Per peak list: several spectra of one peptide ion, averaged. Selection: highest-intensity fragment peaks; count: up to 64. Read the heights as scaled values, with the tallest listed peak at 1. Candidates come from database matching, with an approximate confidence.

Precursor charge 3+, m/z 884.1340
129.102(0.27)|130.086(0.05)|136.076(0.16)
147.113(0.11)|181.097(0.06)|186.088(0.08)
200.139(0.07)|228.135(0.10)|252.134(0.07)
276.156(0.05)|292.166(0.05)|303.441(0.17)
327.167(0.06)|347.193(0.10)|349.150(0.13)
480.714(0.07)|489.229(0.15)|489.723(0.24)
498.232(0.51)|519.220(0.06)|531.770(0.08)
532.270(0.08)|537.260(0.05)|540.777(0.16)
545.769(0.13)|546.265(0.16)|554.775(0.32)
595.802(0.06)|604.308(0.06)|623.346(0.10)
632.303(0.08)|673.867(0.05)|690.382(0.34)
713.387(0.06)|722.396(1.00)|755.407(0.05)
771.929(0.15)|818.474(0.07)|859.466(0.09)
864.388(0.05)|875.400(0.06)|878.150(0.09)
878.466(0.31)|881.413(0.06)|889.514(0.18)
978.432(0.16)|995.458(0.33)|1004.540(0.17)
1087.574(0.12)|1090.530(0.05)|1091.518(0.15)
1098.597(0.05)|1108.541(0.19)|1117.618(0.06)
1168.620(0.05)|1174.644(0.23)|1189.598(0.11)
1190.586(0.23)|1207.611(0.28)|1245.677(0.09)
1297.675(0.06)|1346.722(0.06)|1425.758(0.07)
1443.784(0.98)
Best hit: QGYKPSGYNIVPTAGLDAKPFVAEK
Confidence: 99%
Backbone bonds with an ion: 18 of 24
Marked peaks:
ion	m/z
y1-18	129.10
y1-17	130.09
Y immonium	136.08
y1	147.11
b2	186.09
AK internal	200.14
NI internal	228.14
y2	276.16
YK internal	292.17
PTAG internal	327.17
y3	347.19
b3	349.15
b9-18(2+)	489.23
b9-17(2+)	489.72
b9(2+)	498.23
PSGYN internal	519.22
b10-18(2+)	545.77
b10-17(2+)	546.27
b10(2+)	554.78
b11(2+)	604.31
y12(2+)	623.35
PSGYNI internal	632.30
y13(2+)	673.87
y6	690.38
y14-18(2+)	713.39
y14(2+)	722.40
y15(2+)	771.93
y7	818.47
b8-17	864.39
precursor-17(3+)	878.47
b8	881.41
y8	889.51
b9-17	978.43
b9	995.46
y9	1004.54
y21(2+)	1087.57
b10-18	1090.53
b10-17	1091.52
b10	1108.54
y10	1117.62
y11	1174.64
b11-18	1189.60
b11-17	1190.59
b11	1207.61
y12	1245.68
y13	1346.72
y14	1443.78

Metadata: The sample material stems from Escherichia coli. Fragmentation was done with HCD.